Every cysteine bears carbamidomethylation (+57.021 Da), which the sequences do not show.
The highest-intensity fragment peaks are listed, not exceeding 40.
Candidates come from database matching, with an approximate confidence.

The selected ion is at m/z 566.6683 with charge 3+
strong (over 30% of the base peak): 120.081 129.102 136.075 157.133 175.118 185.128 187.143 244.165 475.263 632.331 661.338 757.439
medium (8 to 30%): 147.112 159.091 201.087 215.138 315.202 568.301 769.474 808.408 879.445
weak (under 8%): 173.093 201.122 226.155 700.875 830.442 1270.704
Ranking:
1. AIVDRQFVEVIIAPK (almost certain)
Mods: none
Theoretical neutral mass: 1696.9876 Da
Share of listed intensity explained: 55%
Backbone bonds with an ion: 7 of 14
Protein: Bifunctional purine biosynthesis protein PurH (purH, Q88DK3)
Taxon: Pseudomonas putida
Assigned peaks: {"y1": 147.112, "y2": 244.165, "y3": 315.202, "y7": 769.474, "y13 2+": 757.439, "b2": 185.128, "b7": 830.442, "b11": 1270.704, "y1-H2O": 129.102, "y2-H2O": 226.155, "a2": 157.133, "imm. F": 120.081}

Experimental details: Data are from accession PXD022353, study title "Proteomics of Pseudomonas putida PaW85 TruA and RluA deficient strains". Biological source: Pseudomonas putida KT2440. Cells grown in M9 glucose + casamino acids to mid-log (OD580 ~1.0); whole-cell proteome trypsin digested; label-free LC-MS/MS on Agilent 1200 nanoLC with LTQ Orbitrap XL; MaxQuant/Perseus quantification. Conditions of this sample: strain: PaW85 (KT2440 isogenic); material: whole cells; genotype: rluA deletion; medium: M9 glucose + casamino acids; time: mid-log phase. Cleavage enzyme: trypsin. Analysis was carried out on LTQ Orbitrap XL.